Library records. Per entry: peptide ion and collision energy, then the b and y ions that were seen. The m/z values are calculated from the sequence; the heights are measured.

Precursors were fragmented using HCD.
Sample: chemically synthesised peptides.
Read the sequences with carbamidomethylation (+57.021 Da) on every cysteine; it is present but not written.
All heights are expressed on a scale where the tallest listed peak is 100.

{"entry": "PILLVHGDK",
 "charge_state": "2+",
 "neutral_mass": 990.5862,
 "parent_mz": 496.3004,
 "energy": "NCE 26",
 "peaks": {"147.113": [6, "y1"], "211.144": [42, "b2"], "262.140": [1, "y2"], "319.161": [6, "y3"], "324.228": [15, "b3"], "391.232": [3, "y7++"], "423.248": [3, "b8++"], "437.312": [5, "b4"], "447.774": [5, "y8++"], "456.220": [13, "y4"], "536.381": [1, "b5"], "555.289": [14, "y5"], "668.373": [30, "y6"], "673.440": [2, "b6"], "781.457": [100, "y7"], "845.488": [4, "b8"], "894.541": [20, "y8"]}}

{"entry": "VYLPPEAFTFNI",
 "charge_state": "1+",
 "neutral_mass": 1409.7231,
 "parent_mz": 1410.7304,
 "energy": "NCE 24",
 "peaks": {"641.329": [1, "y5"], "699.371": [1, "b6"], "712.366": [2, "y6"], "770.408": [13, "b7"], "917.477": [19, "b8"], "938.462": [2, "y8"], "1018.524": [15, "b9"], "1035.515": [100, "y9"], "1148.599": [19, "y10"], "1165.593": [25, "b10"], "1279.636": [10, "b11"]}}

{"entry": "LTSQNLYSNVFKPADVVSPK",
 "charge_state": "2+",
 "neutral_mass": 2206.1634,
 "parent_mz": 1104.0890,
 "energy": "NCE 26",
 "peaks": {"147.113": [4, "y1"], "215.139": [4, "b2"], "244.166": [57, "y2"], "331.198": [57, "y3"], "430.230": [4, "b4"], "430.266": [12, "y4"], "529.334": [38, "y5"], "544.273": [16, "b5"], "644.361": [8, "y6"], "657.357": [18, "b6"], "694.383": [1, "y13++"], "715.398": [3, "y7"], "775.914": [7, "y14++"], "812.451": [100, "y8"], "820.420": [12, "b7"], "832.456": [6, "y15++"], "839.925": [2, "b15++"], "889.460": [13, "b16++"], "889.478": [13, "y16++"], "907.452": [4, "b8"], "938.994": [2, "b17++"], "940.546": [26, "y9"], "953.507": [12, "y17++"], "982.510": [4, "b18++"], "997.023": [34, "y18++"], "1021.495": [6, "b9"], "1031.036": [2, "b19++"], "1047.547": [9, "y19++"], "1087.615": [55, "y10"], "1120.563": [30, "b10"], "1186.683": [14, "y11"], "1267.632": [11, "b11"], "1300.726": [16, "y12"], "1387.758": [40, "y13"], "1395.727": [12, "b12"], "1492.779": [1, "b13"], "1550.821": [34, "y14"], "1563.817": [2, "b14"], "1663.905": [6, "y15"], "1678.844": [16, "b15"], "1777.912": [7, "b16"], "1777.948": [7, "y16"], "1876.980": [13, "b17"], "1964.012": [11, "b18"]}}

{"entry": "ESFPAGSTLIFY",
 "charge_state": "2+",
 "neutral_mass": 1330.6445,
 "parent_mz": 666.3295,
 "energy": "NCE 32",
 "peaks": {"182.081": [81, "y1"], "329.150": [100, "y2"], "777.341": [12, "b8"], "890.425": [13, "b9"], "968.509": [9, "y9"], "1003.509": [10, "b10"]}}

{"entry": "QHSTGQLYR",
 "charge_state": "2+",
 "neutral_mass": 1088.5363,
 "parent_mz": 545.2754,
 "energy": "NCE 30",
 "peaks": {"175.119": [12, "y1"], "266.125": [11, "b2"], "338.182": [12, "y2"], "451.266": [7, "y3"], "481.246": [16, "y8++"], "579.325": [3, "y4"], "636.346": [23, "y5"], "737.394": [28, "y6"], "824.426": [100, "y7"]}}

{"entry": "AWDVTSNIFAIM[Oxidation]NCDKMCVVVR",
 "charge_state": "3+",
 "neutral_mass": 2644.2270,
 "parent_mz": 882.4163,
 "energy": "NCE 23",
 "peaks": {"175.119": [6, "y1"], "258.124": [26, "b2"], "373.151": [34, "b3"], "472.219": [11, "b4"], "573.267": [9, "b5"], "714.317": [6, "y11++"], "770.859": [5, "y12++"], "806.377": [4, "y13++"], "879.912": [30, "y14++"], "936.454": [6, "y15++"], "993.475": [15, "y16++"], "1036.991": [41, "y17++"], "1087.515": [95, "y18++"], "1137.049": [24, "y19++"], "1194.563": [100, "y20++"], "1427.626": [4, "y11"]}}

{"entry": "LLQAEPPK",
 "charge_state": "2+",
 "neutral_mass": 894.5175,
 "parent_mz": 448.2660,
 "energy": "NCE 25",
 "peaks": {"147.113": [10, "y1"], "227.175": [39, "b2"], "244.166": [4, "y2"], "335.182": [24, "y6++"], "341.218": [49, "y3"], "355.234": [9, "b3"], "391.724": [15, "y7++"], "470.261": [4, "y4"], "541.298": [34, "y5"], "555.314": [4, "b5"], "669.357": [100, "y6"], "782.441": [15, "y7"]}}

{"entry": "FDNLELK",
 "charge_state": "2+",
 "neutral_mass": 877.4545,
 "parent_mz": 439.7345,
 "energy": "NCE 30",
 "peaks": {"147.113": [28, "y1"], "260.197": [41, "y2"], "263.103": [26, "b2"], "377.146": [10, "b3"], "389.239": [14, "y3"], "490.230": [3, "b4"], "502.324": [16, "y4"], "616.366": [62, "y5"], "731.393": [100, "y6"]}}

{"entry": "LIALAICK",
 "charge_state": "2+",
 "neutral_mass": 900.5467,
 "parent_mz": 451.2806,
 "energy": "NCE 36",
 "peaks": {"147.113": [6, "y1"], "227.175": [24, "b2"], "298.213": [12, "b3"], "302.678": [1, "y5++"], "307.143": [100, "y2"], "411.297": [1, "b4"], "420.228": [23, "y3"], "482.334": [1, "b5"], "491.265": [19, "y4"], "604.349": [8, "y5"], "675.386": [21, "y6"], "788.470": [2, "y7"]}}

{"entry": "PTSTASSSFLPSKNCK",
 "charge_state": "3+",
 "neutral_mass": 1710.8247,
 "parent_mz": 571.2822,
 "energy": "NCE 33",
 "peaks": {"147.113": [10, "y1"], "199.108": [12, "b2"], "307.143": [4, "y2"], "367.187": [34, "y6++"], "421.186": [10, "y3"], "423.729": [3, "y7++"], "458.225": [3, "b5"], "545.257": [4, "b6"], "549.281": [6, "y4"], "627.811": [6, "y11++"], "636.313": [10, "y5"], "663.330": [5, "y12++"], "713.853": [4, "y13++"], "719.321": [7, "b8"], "733.366": [100, "y6"], "757.369": [13, "y14++"], "807.893": [13, "y15++"], "846.450": [12, "y7"], "993.519": [5, "y8"], "1080.551": [4, "y9"], "1167.583": [4, "y10"], "1254.615": [2, "y11"]}}

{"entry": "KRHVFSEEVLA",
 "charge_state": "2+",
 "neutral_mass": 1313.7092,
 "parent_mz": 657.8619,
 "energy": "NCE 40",
 "peaks": {"203.139": [42, "y2"], "285.203": [12, "b2"], "334.703": [9, "b5++"], "378.219": [11, "b6++"], "422.262": [10, "b3"], "442.741": [34, "b7++"], "507.262": [68, "b8++"], "521.331": [23, "b4"], "556.796": [12, "b9++"], "668.399": [30, "b5"], "755.431": [5, "b6"], "884.474": [38, "b7"], "1013.516": [100, "b8"], "1112.585": [11, "b9"]}}